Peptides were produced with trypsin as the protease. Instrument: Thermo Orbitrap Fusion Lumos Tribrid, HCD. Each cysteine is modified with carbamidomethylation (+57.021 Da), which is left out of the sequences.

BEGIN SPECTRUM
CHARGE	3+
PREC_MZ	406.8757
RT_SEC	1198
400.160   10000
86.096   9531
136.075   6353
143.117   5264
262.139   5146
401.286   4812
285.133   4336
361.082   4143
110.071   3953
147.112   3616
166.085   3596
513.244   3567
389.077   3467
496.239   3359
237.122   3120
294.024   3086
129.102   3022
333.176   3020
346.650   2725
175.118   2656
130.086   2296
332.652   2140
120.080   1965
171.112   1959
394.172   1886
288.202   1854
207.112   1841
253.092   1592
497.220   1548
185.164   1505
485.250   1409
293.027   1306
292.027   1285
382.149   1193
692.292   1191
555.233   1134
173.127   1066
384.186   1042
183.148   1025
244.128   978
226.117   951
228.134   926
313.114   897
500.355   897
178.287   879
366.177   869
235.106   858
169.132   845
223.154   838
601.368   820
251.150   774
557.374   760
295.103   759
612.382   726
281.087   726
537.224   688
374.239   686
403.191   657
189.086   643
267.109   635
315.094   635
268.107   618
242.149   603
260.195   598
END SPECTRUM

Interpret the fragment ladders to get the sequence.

Neutral precursor mass: 1217.605 Da, from m/z 406.8757 at charge 3+.

Start at 19.018 (water plus a proton) and follow the y series from the C-terminus:
y1 147.112: +128.094 = K
y2 262.139: +115.027 = D
y3 333.176: +71.037 = A
y4 496.239: +163.063 = Y
From the last y ion up to MH+: 722.37 = a gap that this step does not resolve

We read the b series from the N-terminus, starting from a proton (1.007):
b2 285.133: +284.126 = a gap, perhaps F + H
b3 400.160: +115.027 = D
b4 513.244: +113.084 = L/I

Across the two ladders, b 513.244 to the complement of y 496.239: 210.14 = a gap, perhaps L/I + P

What the steps support is <gap 284.126>DL<gap 210.14>YADK; they leave the rest open. L stands for leucine or isoleucine, which have the same mass.

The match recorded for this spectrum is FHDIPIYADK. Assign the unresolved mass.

284.126 Da is FH, whose residues add up to 284.127.
210.14 Da is PI, whose residues add up to 210.137.
Whole peptide: calculated 1217.608 Da, measured 1217.605.

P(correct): 99%
Peak assignments:
  86.096 L/I immonium
  110.071 H immonium
  120.080 F immonium
  129.102 y1-H2O
  130.086 y1-NH3
  136.075 Y immonium
  147.112 y1
  207.112 internal-YA-CO
  235.106 internal-YA
  244.128 y2-H2O
  253.092 internal-HD
  262.139 y2
  285.133 b2
  333.176 y3
  366.177 internal-HDI
  382.149 b3-H2O
  400.160 b3
  485.250 a4
  496.239 y4
  513.244 b4